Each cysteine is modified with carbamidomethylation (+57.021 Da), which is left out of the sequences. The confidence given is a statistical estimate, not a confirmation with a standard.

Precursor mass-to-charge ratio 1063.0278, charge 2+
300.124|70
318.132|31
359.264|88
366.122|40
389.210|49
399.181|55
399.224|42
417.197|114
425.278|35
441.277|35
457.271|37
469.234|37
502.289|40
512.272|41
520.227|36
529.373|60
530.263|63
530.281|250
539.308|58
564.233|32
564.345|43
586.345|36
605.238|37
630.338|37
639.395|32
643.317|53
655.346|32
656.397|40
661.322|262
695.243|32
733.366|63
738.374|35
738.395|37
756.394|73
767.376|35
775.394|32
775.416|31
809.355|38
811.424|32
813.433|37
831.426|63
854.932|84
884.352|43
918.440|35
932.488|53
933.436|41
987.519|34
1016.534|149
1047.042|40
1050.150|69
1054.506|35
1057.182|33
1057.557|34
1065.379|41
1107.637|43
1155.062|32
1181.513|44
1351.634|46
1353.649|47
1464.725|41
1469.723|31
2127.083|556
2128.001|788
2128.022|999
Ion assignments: 318.132 is b3, 359.264 is y3, 417.197 is b4, 502.289 is a5, 512.272 is b5-H2O, 529.373 is y5, 530.281 is b5, 643.317 is b6-H2O, 661.322 is b6, 756.394 is b7-H2O, 831.426 is b8, 854.932 is y16++, 1016.534 is y10, 1054.506 is prec-NH3++, 1351.634 is y13, 1464.725 is y14
Sequences that fit:
* DTTVLMIGDYSNGNDGLVLK 90%
Chemical formula: C91H149N23O33S
Mass error: +0.1 ppm
Intensity explained: 25%
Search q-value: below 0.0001
Protein's organism: Caulobacter vibrioides
Precursor neutral mass: 2124.041 Da

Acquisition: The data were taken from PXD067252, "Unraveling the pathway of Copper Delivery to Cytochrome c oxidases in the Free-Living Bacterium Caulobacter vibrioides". Material from Caulobacter vibrioides NA1000 was analysed. Sample conditions: strain: NA1000; material: whole cells. Digestion: trypsin. The measurements were made on timsTOF Pro.